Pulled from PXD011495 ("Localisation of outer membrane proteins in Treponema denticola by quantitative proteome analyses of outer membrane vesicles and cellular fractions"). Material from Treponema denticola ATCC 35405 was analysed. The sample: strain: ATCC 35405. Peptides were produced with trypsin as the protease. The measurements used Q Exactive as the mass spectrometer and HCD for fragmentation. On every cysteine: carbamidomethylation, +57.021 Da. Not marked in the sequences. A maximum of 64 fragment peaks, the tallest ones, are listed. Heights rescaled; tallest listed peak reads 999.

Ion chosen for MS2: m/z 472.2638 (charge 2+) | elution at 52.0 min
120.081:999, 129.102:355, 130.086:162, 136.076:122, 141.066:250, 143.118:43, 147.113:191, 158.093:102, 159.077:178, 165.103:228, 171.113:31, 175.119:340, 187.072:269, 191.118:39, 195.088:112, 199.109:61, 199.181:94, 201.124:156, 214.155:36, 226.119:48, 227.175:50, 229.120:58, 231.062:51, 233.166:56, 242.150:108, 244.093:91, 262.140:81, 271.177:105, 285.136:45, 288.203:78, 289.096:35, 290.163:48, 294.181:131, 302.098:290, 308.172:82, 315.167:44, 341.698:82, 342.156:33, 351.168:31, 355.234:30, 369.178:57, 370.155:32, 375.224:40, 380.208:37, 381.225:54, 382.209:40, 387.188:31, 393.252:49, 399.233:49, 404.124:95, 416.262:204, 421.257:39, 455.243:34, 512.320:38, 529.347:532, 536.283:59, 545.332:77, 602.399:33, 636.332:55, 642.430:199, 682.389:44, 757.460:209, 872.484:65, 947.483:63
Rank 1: ADDIIQIR, probability 99%
Elemental formula: C40H70N12O14; Theoretical neutral mass: 942.5134 Da; Explained intensity: 36%; Cleavages seen: 7 of 7; Protein's organism: Treponema denticola; Residues whose order the peaks leave open: none
Assigned peaks: 175.119: y1, 288.203: y2, 416.262: y3, 529.347: y4, 642.430: y5, 757.460: y6, 872.484: y7, 187.072: b2, 302.098: b3, 158.093: y1-17, 271.177: y2-17, 399.233: y3-17, 512.320: y4-17, 159.077: a2, 355.234: int IIQ
Likely interfering peptide: LFHGILDK (2+, m/z 471.77): 147.113: y1, 262.140: y2, 375.224: y3, 455.243: b4, 545.332: y5, 682.389: y6